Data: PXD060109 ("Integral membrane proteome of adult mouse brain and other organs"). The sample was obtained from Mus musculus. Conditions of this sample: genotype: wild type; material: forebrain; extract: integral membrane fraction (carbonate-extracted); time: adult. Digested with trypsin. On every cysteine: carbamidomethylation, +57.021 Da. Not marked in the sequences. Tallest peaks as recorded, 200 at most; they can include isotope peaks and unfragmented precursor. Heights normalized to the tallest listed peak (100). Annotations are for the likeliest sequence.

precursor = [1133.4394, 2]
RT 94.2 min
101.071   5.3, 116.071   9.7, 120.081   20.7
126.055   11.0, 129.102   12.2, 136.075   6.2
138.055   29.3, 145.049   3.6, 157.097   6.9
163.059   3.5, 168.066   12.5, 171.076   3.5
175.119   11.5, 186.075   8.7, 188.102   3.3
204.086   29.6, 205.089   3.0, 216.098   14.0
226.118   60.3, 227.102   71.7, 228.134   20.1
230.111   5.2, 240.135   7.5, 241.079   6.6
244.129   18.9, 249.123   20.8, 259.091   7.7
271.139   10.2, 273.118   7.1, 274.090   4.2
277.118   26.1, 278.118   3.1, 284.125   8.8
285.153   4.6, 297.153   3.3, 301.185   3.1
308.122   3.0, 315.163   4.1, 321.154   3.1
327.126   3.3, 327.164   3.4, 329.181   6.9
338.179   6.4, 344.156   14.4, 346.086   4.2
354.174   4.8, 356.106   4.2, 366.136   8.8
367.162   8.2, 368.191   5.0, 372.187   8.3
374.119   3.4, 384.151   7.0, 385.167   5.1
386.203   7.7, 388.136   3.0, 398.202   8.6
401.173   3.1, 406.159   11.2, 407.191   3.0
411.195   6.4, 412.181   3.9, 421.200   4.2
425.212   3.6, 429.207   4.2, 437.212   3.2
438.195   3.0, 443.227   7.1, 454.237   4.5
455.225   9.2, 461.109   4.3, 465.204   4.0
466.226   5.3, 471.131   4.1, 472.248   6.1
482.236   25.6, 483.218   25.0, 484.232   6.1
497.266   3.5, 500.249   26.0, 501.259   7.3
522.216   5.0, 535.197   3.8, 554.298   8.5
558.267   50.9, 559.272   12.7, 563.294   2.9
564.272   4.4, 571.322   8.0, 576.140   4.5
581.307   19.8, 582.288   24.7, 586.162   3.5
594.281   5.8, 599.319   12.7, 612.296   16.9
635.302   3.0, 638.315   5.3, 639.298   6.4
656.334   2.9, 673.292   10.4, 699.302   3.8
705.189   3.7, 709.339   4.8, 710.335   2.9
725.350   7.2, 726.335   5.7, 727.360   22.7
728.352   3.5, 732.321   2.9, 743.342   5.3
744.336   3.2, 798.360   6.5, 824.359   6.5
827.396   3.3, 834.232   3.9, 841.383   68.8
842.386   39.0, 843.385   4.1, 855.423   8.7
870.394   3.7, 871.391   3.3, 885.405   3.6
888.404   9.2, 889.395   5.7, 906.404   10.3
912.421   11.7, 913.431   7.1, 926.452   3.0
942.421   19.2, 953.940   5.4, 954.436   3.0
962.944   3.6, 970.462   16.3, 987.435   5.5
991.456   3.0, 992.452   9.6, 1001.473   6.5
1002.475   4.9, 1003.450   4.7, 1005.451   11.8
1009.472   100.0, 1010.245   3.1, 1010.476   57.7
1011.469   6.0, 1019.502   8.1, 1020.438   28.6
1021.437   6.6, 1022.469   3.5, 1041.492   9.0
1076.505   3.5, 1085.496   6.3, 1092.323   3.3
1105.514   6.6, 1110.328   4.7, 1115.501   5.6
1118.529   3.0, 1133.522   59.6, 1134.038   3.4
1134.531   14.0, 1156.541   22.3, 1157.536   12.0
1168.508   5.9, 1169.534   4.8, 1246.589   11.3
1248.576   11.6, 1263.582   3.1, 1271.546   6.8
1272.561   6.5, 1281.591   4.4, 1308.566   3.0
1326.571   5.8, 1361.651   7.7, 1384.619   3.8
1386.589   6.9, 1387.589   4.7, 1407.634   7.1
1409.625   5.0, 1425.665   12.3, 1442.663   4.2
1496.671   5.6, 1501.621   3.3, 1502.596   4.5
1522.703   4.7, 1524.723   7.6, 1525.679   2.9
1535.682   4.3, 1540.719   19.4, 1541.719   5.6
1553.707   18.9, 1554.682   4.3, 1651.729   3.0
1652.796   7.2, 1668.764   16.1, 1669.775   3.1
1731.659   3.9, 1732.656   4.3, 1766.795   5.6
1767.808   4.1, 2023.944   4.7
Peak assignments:
immonium F: 120.081
immonium Y: 136.075
y1: 175.119
int. APA: 240.135
a2: 249.123
b2: 277.118
int. PAD: 284.125
y2-NH3: 321.154
y2: 338.179
int. DDD: 346.086
int. EED-H2O: 356.106
int. EED: 374.119
int. EEE: 388.136
b3: 406.159
b4: 535.197
y4: 558.267
y4 13C: 559.272
y5: 673.292
y6: 744.336
y7-NH3: 824.359
y7: 841.383
y8: 912.421
y8 13C: 913.431
y9-H2O: 991.456
y9-NH3: 992.452
y9: 1009.472
y9 13C: 1010.476
b9-H2O: 1092.323
b9: 1110.328
y10: 1156.541
y10 13C: 1157.536
y12: 1386.589
y12 13C: 1387.589
y13: 1501.621
y15: 1731.659
y15 13C: 1732.656
Proposed sequence: FEEEDDDDDFPAPADGYYR
P(correct): 0.99
Mods: none; Molecular formula: C99H128N22O40; Theoretical neutral mass: 2264.8658 Da; Precursor error: -0.7 ppm; Backbone bonds with an ion: 14 of 18; Protein's organism: Mus musculus; Neutral mass: 2264.864 Da
Probable second peptide in the scan: GVNTGAVGSYIYDKDPEGTVQP (2+), giving y1 116.071, b2 157.097, y2 244.129, b3 271.139, b4 372.187, b5 429.207, b6 500.249, b8 656.334, y7 727.360, y8 842.386, y11 1248.576, y12 1361.651, y13 1524.723, b15 1540.719, y15 1668.764, b20 2023.944